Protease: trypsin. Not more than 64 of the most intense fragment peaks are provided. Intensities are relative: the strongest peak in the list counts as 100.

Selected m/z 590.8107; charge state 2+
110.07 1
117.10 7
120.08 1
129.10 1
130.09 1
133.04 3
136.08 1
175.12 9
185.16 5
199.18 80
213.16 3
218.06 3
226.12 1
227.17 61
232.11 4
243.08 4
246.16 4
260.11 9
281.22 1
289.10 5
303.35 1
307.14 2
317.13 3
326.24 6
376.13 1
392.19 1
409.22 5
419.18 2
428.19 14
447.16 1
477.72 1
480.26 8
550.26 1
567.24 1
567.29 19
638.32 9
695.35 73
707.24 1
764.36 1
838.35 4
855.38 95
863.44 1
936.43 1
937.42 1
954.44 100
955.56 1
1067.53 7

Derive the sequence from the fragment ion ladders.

The 2+ precursor at m/z 590.8107 corresponds to a neutral mass of 1179.607 Da.

With water plus a proton (19.018) as the starting point, the y ladder from the C-terminus reads:
y1 175.12: +156.10 = R
y2 246.16: +71.04 = A
y3 409.22: +163.06 = Y
y4 480.26: +71.04 = A
y5 567.29: +87.03 = S
y6 638.32: +71.03 = A
y7 695.35: +57.03 = G
y8 855.38: +160.03 = C(+57.02)
y9 954.44: +99.06 = V
y10 1067.53: +113.09 = L/I
The whole peptide (MH+) lies 113.08 above the last y ion, matching L/I

Here is the b series, read from the N-terminus and starting from a proton (1.007):
b2 227.17: +226.16 = a mass that would fit L/I + L/I
b3 326.24: +99.07 = V

The match is IIVC[+57.0215]GASAYAR (calculated mass 1179.607 Da). Telling L from I takes more than these masses.

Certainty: very high
Labelled peaks: 954.44 y9; 855.38 y8; 199.18 a2; 695.35 y7; 227.17 b2; 567.29 y5; 428.19 y8^2; 638.32 y6; 260.11 int(VC[+57.0215]); 175.12 y1; 480.26 y4; 1067.53 y10; 326.24 b3; 185.16 int(IV-28); 289.10 int(C[+57.0215]GA); 409.22 y3; 232.11 int(VC[+57.0215]-28); 246.16 y2; 838.35 y8-17; 213.16 int(IV); 218.06 int(C[+57.0215]G); 317.13 int(VC[+57.0215]G); 133.04 C(cam) immonium; 419.18 y8-18^2; 477.72 y9^2; 937.42 y9-17; 392.19 y3-17; 136.08 Y immonium; 936.43 y9-18; 550.26 y5-17; 376.13 int(C[+57.0215]GAS)